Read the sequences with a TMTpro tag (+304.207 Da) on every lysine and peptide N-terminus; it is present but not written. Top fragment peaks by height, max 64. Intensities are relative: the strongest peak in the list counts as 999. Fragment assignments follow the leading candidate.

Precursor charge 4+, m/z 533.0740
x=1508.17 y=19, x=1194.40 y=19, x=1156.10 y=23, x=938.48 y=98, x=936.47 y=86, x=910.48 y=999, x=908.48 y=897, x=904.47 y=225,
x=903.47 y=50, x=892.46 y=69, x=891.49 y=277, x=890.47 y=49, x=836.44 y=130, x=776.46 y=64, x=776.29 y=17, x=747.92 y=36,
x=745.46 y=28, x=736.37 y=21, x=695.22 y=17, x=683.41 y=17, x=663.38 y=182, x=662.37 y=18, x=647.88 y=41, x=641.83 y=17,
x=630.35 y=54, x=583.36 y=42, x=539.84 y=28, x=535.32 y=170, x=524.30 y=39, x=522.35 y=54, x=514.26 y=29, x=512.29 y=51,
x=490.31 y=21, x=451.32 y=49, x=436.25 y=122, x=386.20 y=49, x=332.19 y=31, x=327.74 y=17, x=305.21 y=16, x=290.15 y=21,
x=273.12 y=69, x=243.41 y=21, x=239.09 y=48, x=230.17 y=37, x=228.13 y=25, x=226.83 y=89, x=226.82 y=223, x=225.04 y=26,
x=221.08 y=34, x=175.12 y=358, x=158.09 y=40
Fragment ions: y1 +K at 451.32, y2 +A at 522.35, b3^2 +KNQ at 490.31, b4^2 +V at 539.84, b5^2 +S at 583.36, b6^2 +E at 647.88, b7^2 +A at 683.41, b8^2 +E at 747.92, intact tag at 305.21
Proposed peptides: {"KNQVSEAELAK": "90%"}
Calculated mass: 2128.2674 Da
Error: -0.2 ppm
Backbone bonds with an ion: 8 of 10
Observed mass: 2128.267 Da
Order taken from the database: K1-Q3

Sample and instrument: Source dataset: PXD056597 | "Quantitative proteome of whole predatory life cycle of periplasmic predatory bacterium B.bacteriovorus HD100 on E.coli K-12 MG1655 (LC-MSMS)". Source species: Bdellovibrio bacteriovorus HD100. Sample details: strain: HD100 and K-12 MG1655; material: cell pellet; genotype: wild type; medium: Ca/HEPES buffer. The enzyme used for digestion was trypsin. The instrument was Orbitrap Fusion Lumos.